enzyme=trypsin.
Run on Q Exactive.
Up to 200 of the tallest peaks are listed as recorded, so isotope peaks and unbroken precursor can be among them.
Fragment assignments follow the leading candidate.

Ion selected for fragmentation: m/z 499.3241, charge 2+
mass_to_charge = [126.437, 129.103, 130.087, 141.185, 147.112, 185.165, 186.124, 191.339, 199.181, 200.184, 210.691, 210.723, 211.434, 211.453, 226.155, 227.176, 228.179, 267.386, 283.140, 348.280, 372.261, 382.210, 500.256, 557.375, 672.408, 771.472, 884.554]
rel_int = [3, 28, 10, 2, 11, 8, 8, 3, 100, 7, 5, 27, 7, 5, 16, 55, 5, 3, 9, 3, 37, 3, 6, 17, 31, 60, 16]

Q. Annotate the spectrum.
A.
ion	m/z
a_2+	199.18
y_7+	771.47
b_2+	227.18
y_3+	372.26
y_6+	672.41
y_1-H2O+	129.10
y_5+	557.38
y_8+	884.55
int KP	226.16
y_1+	147.11
y_1-NH3+	130.09
int GK	186.12
a_2+ 13C	200.18
b_2+ 13C	228.18

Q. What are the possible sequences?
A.
1) ILVN(deam)GKPKK: 99%

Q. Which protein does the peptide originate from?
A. Large ribosomal subunit protein bL28 (rpmB, P37807), residues 38 to 46.

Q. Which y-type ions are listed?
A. y1, y3, y5, y6, y7 and y8.

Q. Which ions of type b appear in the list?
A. b2.

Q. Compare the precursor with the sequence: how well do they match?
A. Theoretical m/z 499.3239; mass error +0.5 ppm.